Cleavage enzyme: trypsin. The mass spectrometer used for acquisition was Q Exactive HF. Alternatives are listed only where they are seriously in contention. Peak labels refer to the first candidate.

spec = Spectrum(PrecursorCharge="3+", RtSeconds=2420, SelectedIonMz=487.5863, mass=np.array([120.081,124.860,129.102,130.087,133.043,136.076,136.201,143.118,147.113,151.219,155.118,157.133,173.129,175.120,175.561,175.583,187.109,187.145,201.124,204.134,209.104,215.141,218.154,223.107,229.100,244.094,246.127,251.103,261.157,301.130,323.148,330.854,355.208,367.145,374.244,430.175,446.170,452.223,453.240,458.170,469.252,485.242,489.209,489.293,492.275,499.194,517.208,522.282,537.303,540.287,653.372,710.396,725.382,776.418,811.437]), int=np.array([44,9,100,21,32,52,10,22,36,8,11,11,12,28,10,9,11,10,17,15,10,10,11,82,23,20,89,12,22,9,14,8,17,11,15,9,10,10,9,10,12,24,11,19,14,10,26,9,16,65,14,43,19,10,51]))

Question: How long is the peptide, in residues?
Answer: 13 amino acid residues.

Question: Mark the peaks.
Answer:
  147.11 y1+ +K
  204.13 y2+ +G
  261.16 y3+ +G
  374.24 y4+ +I
  537.30 y5+ +Y
  725.38 y7+ +ST
  485.24 y9++ +PM(+15.99)
  251.10 b2+ +SY
  492.28 b4+ +KL
  129.10 y1-H2O+
  130.09 y1-NH3+
  187.11 y2-NH3+
  453.24 y9-CH4SO++
  223.11 a2+
  136.08 Imm-Y

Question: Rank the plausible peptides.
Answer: SYKLPM(+15.99)STYIGGK (almost certain, 99%)

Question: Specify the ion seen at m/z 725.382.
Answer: m/z 725.382 represents y7+, namely the last 7 residues (STYIGGK), charge 1+.

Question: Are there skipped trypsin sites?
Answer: 1: after K3.

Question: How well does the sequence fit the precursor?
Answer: Using the theoretical m/z of 487.5866, one obtains an error of -0.7 ppm.